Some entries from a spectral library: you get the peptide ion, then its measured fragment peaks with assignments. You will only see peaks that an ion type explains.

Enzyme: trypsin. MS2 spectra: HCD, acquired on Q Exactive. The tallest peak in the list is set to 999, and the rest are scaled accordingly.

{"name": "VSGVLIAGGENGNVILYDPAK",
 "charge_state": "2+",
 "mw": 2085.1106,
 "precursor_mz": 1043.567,
 "mz": [129.103, 136.076, 147.113, 199.181, 226.118, 227.176, 244.130, 270.180, 315.203, 343.198, 357.214, 428.287, 430.230, 456.282, 569.366, 593.294, 706.377, 819.465, 1089.601, 1203.631, 1332.677, 1389.698, 1446.724, 1517.765, 1630.849, 1743.917],
 "abundance": [120, 110, 98, 110, 178, 119, 417, 141, 882, 341, 654, 174, 264, 536, 150, 217, 364, 196, 134, 201, 84, 195, 824, 999, 303, 109],
 "ion": ["y(1)-H2O", "immonium Y", "y(1)", "int(LI-CO)", "b(3)-H2O", "int(LI)", "b(3)", "int(GVL)", "y(3)", "b(4)", "int(SGVL)", "a(5)", "y(4)", "b(5)", "b(6)", "y(5)", "y(6)", "y(7)", "y(10)", "y(11)", "y(12)", "y(13)", "y(14)", "y(15)", "y(16)", "y(17)"]}
Probability correct: 99%

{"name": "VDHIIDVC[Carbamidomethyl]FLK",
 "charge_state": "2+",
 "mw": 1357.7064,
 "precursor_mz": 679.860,
 "mz": [110.072, 120.081, 129.102, 130.087, 133.043, 147.113, 223.156, 251.150, 253.094, 260.197, 334.151, 352.162, 407.267, 437.252, 465.246, 567.299, 572.814, 578.331, 630.325, 666.364, 670.853, 693.357, 781.391, 792.428, 894.476, 952.456, 1007.560, 1099.519],
 "abundance": [519, 398, 186, 135, 80, 282, 202, 164, 193, 174, 192, 999, 142, 112, 268, 153, 416, 110, 133, 259, 96, 124, 283, 126, 932, 132, 445, 79],
 "ion": ["immonium H", "immonium F", "y(1)-H2O", "y(1)-NH3", "immonium C(cam)", "y(1)", "int(HI-CO)", "int(HI)", "int(DH)", "y(2)", "b(3)-H2O", "b(3)", "y(3)", "a(4)", "b(4)", "y(4)", "y(9)^2+", "b(5)", "y(10)^2+", "y(5)", "p-H2O^2+", "b(6)", "y(6)", "b(7)", "y(7)", "b(8)", "y(8)", "b(9)"]}
Probability correct: 99%

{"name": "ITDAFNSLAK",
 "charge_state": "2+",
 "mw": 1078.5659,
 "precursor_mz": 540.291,
 "mz": [120.081, 129.103, 147.113, 187.144, 197.128, 201.123, 215.139, 217.082, 218.150, 288.120, 312.155, 330.167, 331.233, 418.268, 532.311, 679.377, 750.414, 865.442, 948.479, 966.489],
 "abundance": [188, 104, 163, 750, 89, 95, 376, 128, 124, 73, 66, 75, 98, 145, 183, 299, 365, 999, 78, 877],
 "ion": ["immonium F", "y(1)-H2O", "y(1)", "a(2)", "b(2)-H2O", "y(2)-NH3", "b(2)", "int(TD)", "y(2)", "int(TDA)", "b(3)-H2O", "b(3)", "y(3)", "y(4)", "y(5)", "y(6)", "y(7)", "y(8)", "y(9)-H2O", "y(9)"]}
Probability correct: 99%

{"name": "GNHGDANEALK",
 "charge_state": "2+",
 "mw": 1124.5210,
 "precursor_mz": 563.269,
 "mz": [110.072, 129.103, 130.087, 147.113, 195.089, 260.197, 281.136, 291.121, 292.102, 309.131, 331.234, 389.644, 398.155, 477.737, 481.184, 554.756, 645.361, 666.267, 760.390, 778.278, 795.303, 817.405, 849.309, 866.343, 954.469, 979.426],
 "abundance": [892, 571, 478, 892, 93, 372, 90, 427, 191, 268, 211, 106, 125, 999, 108, 648, 172, 97, 163, 133, 259, 987, 264, 454, 109, 145],
 "ion": ["immonium H", "y(1)-H2O", "y(1)-NH3", "y(1)", "int(HG)", "y(2)", "a(3)", "b(3)-H2O", "b(3)-NH3", "b(3)", "y(3)", "b(8)-NH3^2+", "b(8)^2+", "y(9)^2+", "b(5)", "p-NH3^2+", "y(6)", "b(7)", "y(7)", "b(8)-NH3", "b(8)", "y(8)", "b(9)-NH3", "b(9)", "y(9)", "b(10)"]}
Probability correct: 99%